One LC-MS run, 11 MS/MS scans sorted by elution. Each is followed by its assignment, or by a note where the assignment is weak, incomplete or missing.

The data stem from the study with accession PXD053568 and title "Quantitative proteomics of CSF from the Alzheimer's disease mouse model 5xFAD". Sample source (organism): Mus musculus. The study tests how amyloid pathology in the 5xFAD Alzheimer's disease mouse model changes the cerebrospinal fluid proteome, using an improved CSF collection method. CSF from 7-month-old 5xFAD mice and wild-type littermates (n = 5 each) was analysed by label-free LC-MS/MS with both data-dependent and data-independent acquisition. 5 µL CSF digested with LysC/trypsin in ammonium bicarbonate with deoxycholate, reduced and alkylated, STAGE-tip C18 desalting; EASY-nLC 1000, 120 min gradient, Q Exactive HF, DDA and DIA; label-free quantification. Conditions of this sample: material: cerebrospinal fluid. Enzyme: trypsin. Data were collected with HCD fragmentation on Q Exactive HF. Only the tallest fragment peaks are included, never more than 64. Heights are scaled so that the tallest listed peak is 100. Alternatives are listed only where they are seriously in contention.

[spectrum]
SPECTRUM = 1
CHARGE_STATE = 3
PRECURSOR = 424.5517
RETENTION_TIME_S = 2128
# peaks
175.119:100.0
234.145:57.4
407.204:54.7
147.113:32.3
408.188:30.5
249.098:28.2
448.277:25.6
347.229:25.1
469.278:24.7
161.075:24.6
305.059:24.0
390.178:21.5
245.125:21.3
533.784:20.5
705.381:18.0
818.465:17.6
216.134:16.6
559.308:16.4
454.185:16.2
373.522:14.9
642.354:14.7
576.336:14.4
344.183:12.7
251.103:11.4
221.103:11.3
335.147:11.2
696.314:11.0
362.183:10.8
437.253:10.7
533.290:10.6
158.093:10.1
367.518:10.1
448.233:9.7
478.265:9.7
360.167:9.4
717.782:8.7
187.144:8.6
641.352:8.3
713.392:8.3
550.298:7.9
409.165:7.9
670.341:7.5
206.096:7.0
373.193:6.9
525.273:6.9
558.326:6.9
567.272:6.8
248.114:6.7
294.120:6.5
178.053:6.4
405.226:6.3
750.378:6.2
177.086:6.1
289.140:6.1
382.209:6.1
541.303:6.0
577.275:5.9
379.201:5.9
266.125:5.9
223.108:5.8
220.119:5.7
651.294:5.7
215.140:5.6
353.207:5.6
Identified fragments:
147.113	y_1
234.145	y_2
347.229	y_3
448.277	y_4
576.336	y_5
705.381	y_6
818.465	y_7
478.265	y_8²⁺
454.185	b_3
567.272	b_4
696.314	b_5
216.134	y_2-H2O
558.326	y_5-H2O
559.308	y_5-NH3
533.290	y_9-H2O²⁺
533.784	y_9-NH3²⁺
161.075	a_1
Putative IDs:
1. [+57.0215]-MQHLEQTLSK, more likely than not

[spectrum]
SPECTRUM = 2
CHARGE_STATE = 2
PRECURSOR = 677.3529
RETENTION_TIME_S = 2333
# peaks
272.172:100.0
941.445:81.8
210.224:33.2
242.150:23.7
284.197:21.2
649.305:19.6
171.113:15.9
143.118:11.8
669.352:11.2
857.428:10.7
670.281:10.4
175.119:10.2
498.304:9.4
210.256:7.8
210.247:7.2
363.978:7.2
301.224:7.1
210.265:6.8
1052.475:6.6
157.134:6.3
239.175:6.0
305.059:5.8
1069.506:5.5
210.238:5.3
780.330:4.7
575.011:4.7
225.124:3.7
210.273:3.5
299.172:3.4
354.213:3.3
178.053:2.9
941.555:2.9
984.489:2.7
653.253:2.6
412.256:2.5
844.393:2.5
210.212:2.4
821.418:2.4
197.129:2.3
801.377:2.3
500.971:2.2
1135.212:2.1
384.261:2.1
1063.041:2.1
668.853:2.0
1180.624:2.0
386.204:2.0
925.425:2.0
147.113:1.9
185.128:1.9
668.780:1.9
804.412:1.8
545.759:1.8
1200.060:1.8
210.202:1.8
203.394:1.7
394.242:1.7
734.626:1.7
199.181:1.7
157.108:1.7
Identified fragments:
175.119	y_1
272.172	y_2
844.393	y_7
941.445	y_8
1069.506	y_9
171.113	b_2
284.197	b_3
412.256	b_4
157.108	y_1-H2O
1052.475	y_9-NH3
394.242	b_4-H2O
821.418	b_8-NH3
143.118	a_2
384.261	a_4
242.150	int LQ
670.281	int PSNQQD
Putative IDs:
1. GLLQPSNQQDPR isolated at M+1, almost certain

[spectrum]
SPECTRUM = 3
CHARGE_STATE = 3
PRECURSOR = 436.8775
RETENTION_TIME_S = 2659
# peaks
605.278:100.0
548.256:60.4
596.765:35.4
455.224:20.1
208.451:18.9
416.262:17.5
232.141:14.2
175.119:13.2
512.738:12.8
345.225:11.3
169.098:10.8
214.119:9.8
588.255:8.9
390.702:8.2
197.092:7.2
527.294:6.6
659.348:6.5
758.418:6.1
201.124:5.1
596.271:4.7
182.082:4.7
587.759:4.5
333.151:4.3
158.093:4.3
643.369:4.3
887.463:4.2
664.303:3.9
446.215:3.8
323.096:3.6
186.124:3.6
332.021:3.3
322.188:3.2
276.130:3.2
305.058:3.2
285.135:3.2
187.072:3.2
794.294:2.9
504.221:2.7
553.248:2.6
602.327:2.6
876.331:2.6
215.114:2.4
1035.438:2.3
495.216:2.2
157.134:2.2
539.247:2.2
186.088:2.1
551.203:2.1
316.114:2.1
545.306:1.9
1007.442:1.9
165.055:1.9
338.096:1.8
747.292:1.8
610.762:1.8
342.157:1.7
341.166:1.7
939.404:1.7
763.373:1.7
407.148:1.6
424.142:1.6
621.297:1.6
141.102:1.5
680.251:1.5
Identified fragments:
175.119	y_1
232.141	y_2
345.225	y_3
416.262	y_4
545.306	y_5
602.327	y_6
659.348	y_7
758.418	y_8
455.224	y_9²⁺
512.738	y_10²⁺
548.256	y_11²⁺
605.278	y_12²⁺
214.119	b_2
551.203	b_5
158.093	y_1-NH3
215.114	y_2-NH3
527.294	y_5-H2O
446.215	y_9-H2O²⁺
1007.442	y_10-NH3
504.221	y_10-NH3²⁺
539.247	y_11-H2O²⁺
596.271	y_12-H2O²⁺
596.765	y_12-NH3²⁺
197.092	b_2-NH3
747.292	b_8-NH3
876.331	b_9-NH3
186.124	a_2
186.088	int NA
187.072	int AD
338.096	int ADE[+21.9819]
Putative IDs:
1. VNADEVGGEALGR with a sodium ion in place of a proton (+21.982 Da) (unlocalised), highly likely

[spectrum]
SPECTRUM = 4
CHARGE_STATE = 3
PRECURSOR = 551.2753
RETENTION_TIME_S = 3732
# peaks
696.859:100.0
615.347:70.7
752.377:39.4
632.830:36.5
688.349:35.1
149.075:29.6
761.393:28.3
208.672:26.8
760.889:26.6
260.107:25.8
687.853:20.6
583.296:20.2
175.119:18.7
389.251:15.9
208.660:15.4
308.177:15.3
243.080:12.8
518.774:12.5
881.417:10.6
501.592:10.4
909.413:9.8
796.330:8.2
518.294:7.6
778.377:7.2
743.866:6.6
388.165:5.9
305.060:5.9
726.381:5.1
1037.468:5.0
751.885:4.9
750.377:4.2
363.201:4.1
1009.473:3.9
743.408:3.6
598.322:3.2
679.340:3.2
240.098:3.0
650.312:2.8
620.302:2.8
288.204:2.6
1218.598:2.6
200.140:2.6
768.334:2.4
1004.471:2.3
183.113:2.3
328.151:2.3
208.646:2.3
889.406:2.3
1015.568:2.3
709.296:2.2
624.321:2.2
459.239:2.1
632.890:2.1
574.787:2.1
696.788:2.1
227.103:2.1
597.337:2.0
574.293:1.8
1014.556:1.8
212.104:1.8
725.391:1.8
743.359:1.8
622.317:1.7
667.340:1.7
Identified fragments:
175.119	y_1
288.204	y_2
389.251	y_3
518.294	y_4
615.347	y_5
308.177	y_5²⁺
743.408	y_6
1014.556	y_9
583.296	y_10²⁺
632.830	y_11²⁺
696.859	y_12²⁺
760.889	y_13²⁺
260.107	b_2
388.165	b_3
709.296	b_6
796.330	b_7
909.413	b_8
1037.468	b_9
597.337	y_5-H2O
598.322	y_5-NH3
725.391	y_6-H2O
726.381	y_6-NH3
363.201	y_6-H2O²⁺
574.293	y_10-H2O²⁺
574.787	y_10-NH3²⁺
624.321	y_11-NH3²⁺
687.853	y_12-H2O²⁺
688.349	y_12-NH3²⁺
751.885	y_13-H2O²⁺
752.377	y_13-NH3²⁺
243.080	b_2-NH3
768.334	a_7
881.417	a_8
1009.473	a_9
227.103	int PE
328.151	int PET
761.393	y_13²⁺ M+1
1015.568	y_9 M+1
Putative IDs:
1. MQQVEASLQPETLR with a sodium ion in place of a proton (+21.982 Da); the site is not settled, highly likely

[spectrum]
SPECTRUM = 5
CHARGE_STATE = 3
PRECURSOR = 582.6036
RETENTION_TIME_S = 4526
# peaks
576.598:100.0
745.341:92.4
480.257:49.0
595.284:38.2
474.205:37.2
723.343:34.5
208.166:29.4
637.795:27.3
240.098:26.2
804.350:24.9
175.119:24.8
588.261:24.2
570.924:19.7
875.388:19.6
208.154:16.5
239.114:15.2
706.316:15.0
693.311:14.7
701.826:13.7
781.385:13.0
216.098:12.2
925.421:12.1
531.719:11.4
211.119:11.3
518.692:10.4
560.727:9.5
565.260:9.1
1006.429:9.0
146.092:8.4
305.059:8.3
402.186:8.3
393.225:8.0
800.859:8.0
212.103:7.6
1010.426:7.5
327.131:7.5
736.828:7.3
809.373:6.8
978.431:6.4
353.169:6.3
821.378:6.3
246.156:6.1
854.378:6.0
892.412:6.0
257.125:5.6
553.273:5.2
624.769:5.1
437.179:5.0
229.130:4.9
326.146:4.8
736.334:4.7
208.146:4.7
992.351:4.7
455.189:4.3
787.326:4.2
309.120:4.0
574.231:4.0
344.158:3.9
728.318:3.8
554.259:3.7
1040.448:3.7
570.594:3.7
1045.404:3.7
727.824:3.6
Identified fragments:
175.119	y_1
246.156	y_2
393.225	y_3
480.257	y_4
595.284	y_5
723.343	y_6
854.378	y_7
925.421	y_8
531.719	y_9²⁺
588.261	y_10²⁺
637.795	y_11²⁺
701.826	y_12²⁺
745.341	y_13²⁺
809.373	y_14²⁺
257.125	b_2
344.158	b_3
821.378	b_7
892.412	b_8
706.316	y_6-NH3
353.169	y_6-H2O²⁺
1045.404	y_9-NH3
693.311	y_12-NH3²⁺
736.334	y_13-H2O²⁺
736.828	y_13-NH3²⁺
800.859	y_14-NH3²⁺
239.114	b_2-H2O
240.098	b_2-NH3
326.146	b_3-H2O
327.131	b_3-NH3
455.189	b_4-NH3
553.273	b_5-H2O
554.259	b_5-NH3
804.350	b_7-NH3
875.388	b_8-NH3
1006.429	b_9-NH3
229.130	a_2
576.598	precursor-H2O³⁺
216.098	int QS
Putative IDs:
1. QQSQVLDAMQDSFAR with a sodium ion in place of a proton (+21.982 Da); the site is not settled, highly likely

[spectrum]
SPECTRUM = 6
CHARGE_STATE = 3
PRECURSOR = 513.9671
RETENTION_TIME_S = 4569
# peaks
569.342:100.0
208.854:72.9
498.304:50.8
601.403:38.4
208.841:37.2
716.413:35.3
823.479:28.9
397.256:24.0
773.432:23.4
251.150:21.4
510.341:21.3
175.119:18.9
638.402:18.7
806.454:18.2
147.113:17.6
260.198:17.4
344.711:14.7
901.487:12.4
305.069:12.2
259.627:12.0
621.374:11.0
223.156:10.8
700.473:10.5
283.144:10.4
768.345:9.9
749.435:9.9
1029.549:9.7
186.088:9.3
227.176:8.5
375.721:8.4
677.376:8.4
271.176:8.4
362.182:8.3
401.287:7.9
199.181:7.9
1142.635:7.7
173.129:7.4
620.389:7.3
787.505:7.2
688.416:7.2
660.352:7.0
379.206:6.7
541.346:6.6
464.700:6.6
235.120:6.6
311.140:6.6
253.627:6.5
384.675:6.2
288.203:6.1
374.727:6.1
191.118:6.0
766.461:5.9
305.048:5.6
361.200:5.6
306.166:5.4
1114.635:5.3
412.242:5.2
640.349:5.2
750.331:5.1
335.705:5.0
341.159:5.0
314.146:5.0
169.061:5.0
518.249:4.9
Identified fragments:
147.113	y_1
260.198	y_2
397.256	y_3
510.341	y_4
638.402	y_5
766.461	y_6
823.479	y_7
412.242	y_7²⁺
498.304	b_4
569.342	b_5
716.413	b_6
773.432	b_7
901.487	b_8
1029.549	b_9
1142.635	b_10
640.349	b_11²⁺
621.374	y_5-NH3
749.435	y_6-NH3
806.454	y_7-NH3
541.346	a_5
688.416	a_6
1114.635	a_10
186.088	int GQ
223.156	int LH-CO
251.150	int LH
314.146	int GQQ
379.206	int QLH
Putative IDs:
1. LRLDAFGQQLHLK isolated at M+1, almost certain

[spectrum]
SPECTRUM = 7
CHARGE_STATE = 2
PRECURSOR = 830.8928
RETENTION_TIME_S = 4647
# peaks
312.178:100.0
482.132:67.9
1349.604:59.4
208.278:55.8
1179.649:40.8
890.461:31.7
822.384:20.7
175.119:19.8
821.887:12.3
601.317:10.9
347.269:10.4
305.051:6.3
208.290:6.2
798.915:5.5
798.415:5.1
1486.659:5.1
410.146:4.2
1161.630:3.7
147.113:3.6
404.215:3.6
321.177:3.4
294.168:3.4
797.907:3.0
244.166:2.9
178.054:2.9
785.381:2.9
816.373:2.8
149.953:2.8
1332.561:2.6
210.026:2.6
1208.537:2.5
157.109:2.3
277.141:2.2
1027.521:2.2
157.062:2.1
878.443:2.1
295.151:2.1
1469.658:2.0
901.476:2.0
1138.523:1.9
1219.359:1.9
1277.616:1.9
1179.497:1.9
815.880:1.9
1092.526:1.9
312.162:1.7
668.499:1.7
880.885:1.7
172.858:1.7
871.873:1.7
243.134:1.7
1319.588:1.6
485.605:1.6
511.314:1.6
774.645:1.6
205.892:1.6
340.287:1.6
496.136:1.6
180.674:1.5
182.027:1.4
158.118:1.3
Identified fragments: no ion series assigned
Putative IDs: no confident match

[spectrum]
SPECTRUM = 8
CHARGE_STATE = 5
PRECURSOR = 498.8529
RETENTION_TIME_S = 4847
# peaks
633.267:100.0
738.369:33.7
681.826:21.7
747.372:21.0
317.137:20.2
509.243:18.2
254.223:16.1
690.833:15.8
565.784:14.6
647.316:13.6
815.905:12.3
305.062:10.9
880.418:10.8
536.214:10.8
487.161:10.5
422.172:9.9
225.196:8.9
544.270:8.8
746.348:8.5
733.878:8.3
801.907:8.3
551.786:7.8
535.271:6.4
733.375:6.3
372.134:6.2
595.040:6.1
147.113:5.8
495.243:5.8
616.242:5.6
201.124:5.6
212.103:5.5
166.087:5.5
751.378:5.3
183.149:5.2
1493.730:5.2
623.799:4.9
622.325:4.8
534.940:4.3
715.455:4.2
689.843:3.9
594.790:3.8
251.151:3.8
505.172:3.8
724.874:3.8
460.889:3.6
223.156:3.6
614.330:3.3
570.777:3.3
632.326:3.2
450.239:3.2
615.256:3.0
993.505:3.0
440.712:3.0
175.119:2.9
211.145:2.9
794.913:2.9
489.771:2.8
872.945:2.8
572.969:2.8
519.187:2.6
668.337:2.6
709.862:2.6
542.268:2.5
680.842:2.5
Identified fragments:
147.113	y_1
422.172	y_3
536.214	y_4
633.267	y_5
317.137	y_5²⁺
746.348	y_6
542.268	y_9²⁺
623.799	y_10²⁺
211.145	b_2
751.378	b_7
993.505	b_9
565.784	b_10²⁺
622.325	b_11²⁺
1493.730	b_13
747.372	b_13²⁺
519.187	y_4-NH3
615.256	y_5-H2O
616.242	y_5-NH3
738.369	b_13-H2O²⁺
794.913	b_14-H2O²⁺
183.149	a_2
495.243	precursor-NH3⁵⁺
201.124	int SL
212.103	int PN
223.156	int HL-CO
251.151	int HL
372.134	int PNC[+57.0215]
487.161	int PNC[+57.0215]D
Putative IDs:
1. LPDDRGPLEHLYSLHIPNC[+57.0215]DK isolated at M+1, highly likely

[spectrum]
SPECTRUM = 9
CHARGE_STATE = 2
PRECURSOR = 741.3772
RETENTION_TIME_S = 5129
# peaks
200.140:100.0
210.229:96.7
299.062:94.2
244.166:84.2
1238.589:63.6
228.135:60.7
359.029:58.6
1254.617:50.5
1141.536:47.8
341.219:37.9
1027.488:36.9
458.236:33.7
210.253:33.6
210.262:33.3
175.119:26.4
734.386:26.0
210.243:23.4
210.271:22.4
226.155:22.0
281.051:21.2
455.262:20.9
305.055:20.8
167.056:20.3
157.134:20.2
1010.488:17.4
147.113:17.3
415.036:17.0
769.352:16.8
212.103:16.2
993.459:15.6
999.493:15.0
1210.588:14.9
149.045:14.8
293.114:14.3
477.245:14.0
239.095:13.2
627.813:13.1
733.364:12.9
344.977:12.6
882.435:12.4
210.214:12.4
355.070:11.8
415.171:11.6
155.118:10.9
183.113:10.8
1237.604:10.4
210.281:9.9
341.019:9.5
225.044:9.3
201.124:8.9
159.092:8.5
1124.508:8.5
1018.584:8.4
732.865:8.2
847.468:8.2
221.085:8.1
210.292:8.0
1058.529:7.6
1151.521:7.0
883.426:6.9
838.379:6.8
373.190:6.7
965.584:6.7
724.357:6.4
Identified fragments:
147.113	y_1
244.166	y_2
455.262	y_4
769.352	y_6
882.435	y_7
1010.488	y_8
1141.536	y_9
1254.617	y_10
627.813	y_10²⁺
228.135	b_2
341.219	b_3
1027.488	b_8
1238.589	b_10
226.155	y_2-H2O
993.459	y_8-NH3
1124.508	y_9-NH3
200.140	a_2
999.493	a_8
1210.588	a_10
732.865	precursor-NH3²⁺
212.103	int PN
373.190	int LMQ
733.364	precursor-NH3²⁺ M+1
Putative IDs:
1. NILMQLYEPNPK, carrying a sodium ion in place of a proton (+21.982 Da) at an undetermined site, highly likely

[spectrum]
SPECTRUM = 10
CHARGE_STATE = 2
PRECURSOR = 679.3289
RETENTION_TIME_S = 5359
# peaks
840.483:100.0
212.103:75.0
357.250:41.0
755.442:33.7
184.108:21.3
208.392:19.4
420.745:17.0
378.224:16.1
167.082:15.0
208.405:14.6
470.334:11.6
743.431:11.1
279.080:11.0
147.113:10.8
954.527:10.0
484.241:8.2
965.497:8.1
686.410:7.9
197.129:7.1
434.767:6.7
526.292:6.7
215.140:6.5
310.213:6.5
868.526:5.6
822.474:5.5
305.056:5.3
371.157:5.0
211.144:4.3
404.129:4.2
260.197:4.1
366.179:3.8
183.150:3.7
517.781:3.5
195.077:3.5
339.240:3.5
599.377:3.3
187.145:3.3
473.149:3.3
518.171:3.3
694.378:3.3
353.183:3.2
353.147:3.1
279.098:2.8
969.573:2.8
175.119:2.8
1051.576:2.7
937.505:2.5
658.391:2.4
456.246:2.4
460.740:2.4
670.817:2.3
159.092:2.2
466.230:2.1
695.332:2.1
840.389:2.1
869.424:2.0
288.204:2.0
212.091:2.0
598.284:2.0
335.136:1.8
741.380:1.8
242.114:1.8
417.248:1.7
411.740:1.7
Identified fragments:
147.113	y_1
260.197	y_2
357.250	y_3
470.334	y_4
599.377	y_5
686.410	y_6
743.431	y_7
840.483	y_8
420.745	y_8²⁺
954.527	y_9
1051.576	y_10
526.292	y_10²⁺
404.129	b_3
518.171	b_4
339.240	y_3-H2O
822.474	y_8-H2O
411.740	y_8-H2O²⁺
937.505	y_9-NH3
517.781	y_10-NH3²⁺
279.080	a_2
670.817	precursor-NH3²⁺
183.150	int LP-CO
184.108	int PN-CO
211.144	int LP
212.103	int PN
242.114	int PGS
366.179	int PNPG
371.157	int PGSE
484.241	int PGSEL
Putative IDs:
1. C[+39.9949]YPNPGSELPLK, more likely than not

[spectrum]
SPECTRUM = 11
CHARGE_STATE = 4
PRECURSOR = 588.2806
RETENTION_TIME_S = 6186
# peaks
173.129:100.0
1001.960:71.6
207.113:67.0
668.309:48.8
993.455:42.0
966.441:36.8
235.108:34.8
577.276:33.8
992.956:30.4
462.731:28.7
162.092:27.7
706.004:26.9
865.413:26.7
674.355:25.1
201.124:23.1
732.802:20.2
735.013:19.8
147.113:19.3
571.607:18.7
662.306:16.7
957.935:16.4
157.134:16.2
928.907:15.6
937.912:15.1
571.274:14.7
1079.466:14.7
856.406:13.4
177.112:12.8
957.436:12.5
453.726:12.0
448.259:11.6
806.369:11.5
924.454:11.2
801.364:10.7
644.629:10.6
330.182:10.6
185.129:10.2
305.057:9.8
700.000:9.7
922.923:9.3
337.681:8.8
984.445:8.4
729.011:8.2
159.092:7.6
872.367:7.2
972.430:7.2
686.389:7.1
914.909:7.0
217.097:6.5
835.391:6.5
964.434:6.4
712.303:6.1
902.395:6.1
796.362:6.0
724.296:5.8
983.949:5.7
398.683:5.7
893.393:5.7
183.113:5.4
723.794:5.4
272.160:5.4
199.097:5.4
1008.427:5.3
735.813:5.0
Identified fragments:
147.113	y_1
448.259	y_4
712.303	y_6
924.454	y_8
462.731	y_8²⁺
865.413	y_14²⁺
577.276	y_14³⁺
922.923	y_15²⁺
966.441	y_16²⁺
644.629	y_16³⁺
1001.960	y_17²⁺
668.309	y_17³⁺
706.004	y_18³⁺
735.013	y_19³⁺
235.108	b_2
453.726	y_8-H2O²⁺
856.406	y_14-H2O²⁺
957.436	y_16-H2O²⁺
957.935	y_16-NH3²⁺
992.956	y_17-H2O²⁺
993.455	y_17-NH3²⁺
217.097	b_2-H2O
330.182	b_3-H2O
207.113	a_2
157.134	int IA-CO
173.129	int SI-CO
183.113	int SI-H2O
185.129	int IA
201.124	int SI
272.160	int SIA
Putative IDs:
1. FSIASDYRLEEDVLPEMGIK with a calcium ion in place of two protons (+37.947 Da) (unlocalised), highly likely